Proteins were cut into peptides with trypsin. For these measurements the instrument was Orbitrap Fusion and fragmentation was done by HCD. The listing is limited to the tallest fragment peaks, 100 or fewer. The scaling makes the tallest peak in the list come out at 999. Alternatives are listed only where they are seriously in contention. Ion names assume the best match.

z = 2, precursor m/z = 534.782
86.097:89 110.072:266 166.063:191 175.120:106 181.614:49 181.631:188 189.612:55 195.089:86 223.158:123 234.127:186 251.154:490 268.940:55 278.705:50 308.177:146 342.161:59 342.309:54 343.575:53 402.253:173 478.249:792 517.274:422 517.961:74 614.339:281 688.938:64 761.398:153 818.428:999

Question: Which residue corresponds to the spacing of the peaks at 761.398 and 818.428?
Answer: The residue matching the gap of 57.030 is glycine (G), residue mass 57.021.

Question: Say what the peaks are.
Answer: [(818.43, "y7"), (478.25, "y8++"), (251.15, "b2"), (517.27, "y4"), (614.34, "y5"), (110.07, "imm H"), (402.25, "y3"), (761.40, "y6"), (308.18, "b3"), (223.16, "a2"), (175.12, "y1"), (86.10, "imm L/I"), (195.09, "int(HG)"), (342.16, "int(HGF)")]

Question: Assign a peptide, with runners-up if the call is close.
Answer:
#1 LHGFPDNIR (99%)